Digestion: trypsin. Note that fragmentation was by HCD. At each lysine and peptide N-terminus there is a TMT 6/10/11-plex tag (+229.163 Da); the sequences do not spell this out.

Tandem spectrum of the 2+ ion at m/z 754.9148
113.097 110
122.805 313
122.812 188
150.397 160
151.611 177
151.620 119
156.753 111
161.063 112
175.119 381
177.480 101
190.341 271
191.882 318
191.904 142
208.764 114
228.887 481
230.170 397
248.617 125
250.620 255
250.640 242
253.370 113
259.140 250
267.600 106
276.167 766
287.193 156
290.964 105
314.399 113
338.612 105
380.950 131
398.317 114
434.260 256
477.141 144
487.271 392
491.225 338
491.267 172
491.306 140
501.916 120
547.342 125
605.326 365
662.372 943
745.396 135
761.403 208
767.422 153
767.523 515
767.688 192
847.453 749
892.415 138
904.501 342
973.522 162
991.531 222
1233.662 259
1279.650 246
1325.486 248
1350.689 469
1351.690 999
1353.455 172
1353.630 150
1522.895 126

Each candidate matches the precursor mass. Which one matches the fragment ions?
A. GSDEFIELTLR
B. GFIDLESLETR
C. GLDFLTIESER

Choice B, GFIDLESLETR. How many b and y ions does each candidate match? 2 for A, 11 for B and 4 for C.

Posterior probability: 0.99
Fragment assignments:
m/z 175.119: y1+
m/z 230.170: cleaved tag
m/z 259.140: y2-NH3+
m/z 276.167: y2+
m/z 287.193: b1+
m/z 434.260: b2+
m/z 547.342: b3+
m/z 605.326: y5+
m/z 662.372: b4+
m/z 847.453: y7+
m/z 904.501: b6+
m/z 973.522: b7-H2O+
m/z 991.531: b7+
m/z 1233.662: b9+